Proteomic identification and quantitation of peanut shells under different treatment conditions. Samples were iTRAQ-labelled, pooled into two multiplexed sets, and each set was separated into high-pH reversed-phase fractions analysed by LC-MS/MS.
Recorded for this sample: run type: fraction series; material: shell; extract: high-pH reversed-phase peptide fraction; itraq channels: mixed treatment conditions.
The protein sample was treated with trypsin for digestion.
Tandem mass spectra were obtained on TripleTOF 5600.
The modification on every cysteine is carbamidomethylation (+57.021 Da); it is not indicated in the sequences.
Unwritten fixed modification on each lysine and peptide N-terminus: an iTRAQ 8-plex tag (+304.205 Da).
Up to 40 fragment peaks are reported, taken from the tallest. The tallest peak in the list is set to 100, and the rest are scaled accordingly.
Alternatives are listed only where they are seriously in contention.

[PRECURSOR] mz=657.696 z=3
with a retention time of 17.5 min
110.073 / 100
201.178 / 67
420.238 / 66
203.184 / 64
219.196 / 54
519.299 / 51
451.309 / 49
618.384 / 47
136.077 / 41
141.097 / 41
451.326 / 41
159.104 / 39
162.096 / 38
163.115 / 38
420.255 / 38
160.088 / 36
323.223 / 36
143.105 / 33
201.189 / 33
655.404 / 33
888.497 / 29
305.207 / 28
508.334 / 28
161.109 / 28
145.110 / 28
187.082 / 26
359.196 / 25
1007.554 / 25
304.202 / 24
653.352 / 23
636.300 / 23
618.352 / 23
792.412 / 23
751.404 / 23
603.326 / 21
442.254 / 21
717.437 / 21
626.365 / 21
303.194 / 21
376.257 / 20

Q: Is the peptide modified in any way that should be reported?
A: None to report.

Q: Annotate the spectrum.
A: 110.07 H immonium; 420.24 b1; 451.33 y1; 519.30 b2; 618.38 b3; 655.40 y3; 717.44 b4; 888.50 b7

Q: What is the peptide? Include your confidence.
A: DVVVGGGFSGHGFK - near certain, 99%